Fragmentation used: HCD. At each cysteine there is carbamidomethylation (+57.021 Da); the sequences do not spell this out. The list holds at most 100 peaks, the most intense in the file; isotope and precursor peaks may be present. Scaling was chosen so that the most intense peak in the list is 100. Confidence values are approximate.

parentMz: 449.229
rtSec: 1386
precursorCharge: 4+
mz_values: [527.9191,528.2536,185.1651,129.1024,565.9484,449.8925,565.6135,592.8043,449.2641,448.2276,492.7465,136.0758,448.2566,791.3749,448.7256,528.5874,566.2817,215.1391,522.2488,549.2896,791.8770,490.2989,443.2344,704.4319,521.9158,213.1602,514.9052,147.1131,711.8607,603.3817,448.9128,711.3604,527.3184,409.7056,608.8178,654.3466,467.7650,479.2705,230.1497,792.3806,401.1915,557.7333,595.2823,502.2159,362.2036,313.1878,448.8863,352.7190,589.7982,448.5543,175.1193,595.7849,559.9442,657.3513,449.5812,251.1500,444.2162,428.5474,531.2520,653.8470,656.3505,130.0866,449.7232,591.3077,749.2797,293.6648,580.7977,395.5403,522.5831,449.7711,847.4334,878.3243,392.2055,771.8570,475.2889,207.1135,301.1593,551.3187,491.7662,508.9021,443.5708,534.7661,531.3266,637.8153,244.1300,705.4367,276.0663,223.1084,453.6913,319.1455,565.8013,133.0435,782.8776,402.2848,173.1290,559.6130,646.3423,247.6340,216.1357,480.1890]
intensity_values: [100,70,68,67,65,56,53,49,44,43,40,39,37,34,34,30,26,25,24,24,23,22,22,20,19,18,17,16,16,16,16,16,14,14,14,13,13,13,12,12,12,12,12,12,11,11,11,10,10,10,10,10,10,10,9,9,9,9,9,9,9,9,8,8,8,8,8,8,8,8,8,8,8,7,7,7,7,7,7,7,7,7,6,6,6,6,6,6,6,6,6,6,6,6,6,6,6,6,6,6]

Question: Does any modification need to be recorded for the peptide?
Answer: No modifications to list.

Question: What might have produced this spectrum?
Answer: VICDKEDTETIKNTK
Assignment confidence: 0.99

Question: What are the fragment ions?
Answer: {"147.11": "y1", "362.20": "y3", "490.30": "y4", "603.38": "y5", "704.43": "y6", "352.72": "y6++", "467.77": "y8++", "589.80": "y10++", "653.85": "y11++", "711.36": "y12++", "791.37": "y13++", "527.92": "y13+++", "565.61": "y14+++", "213.16": "b2", "129.10": "y1-H2O", "130.09": "y1-NH3", "230.15": "y2-H2O", "580.80": "y10-H2O++", "185.17": "a2", "133.04": "imm C(cam)", "528.25": "y13+++ M+1", "528.59": "y13+++ M+2", "565.95": "y14+++ M+1", "566.28": "y14+++ M+2", "654.35": "y11++ M+1", "705.44": "y6 M+1", "711.86": "y12++ M+1", "791.88": "y13++ M+1", "792.38": "y13++ M+2"}

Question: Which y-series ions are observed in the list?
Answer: y1, y3, y4, y5, y6, y8, y10, y11, y12, y13 and y14.

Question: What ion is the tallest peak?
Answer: m/z 527.9191 corresponds to y13+++, i.e. the last 13 residues (CDKEDTETIKNTK), charge 3+.

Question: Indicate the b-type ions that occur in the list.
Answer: b2.

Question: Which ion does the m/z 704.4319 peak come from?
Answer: What appears at m/z 704.4319 is y6, namely the last 6 residues (TIKNTK), charge 1+.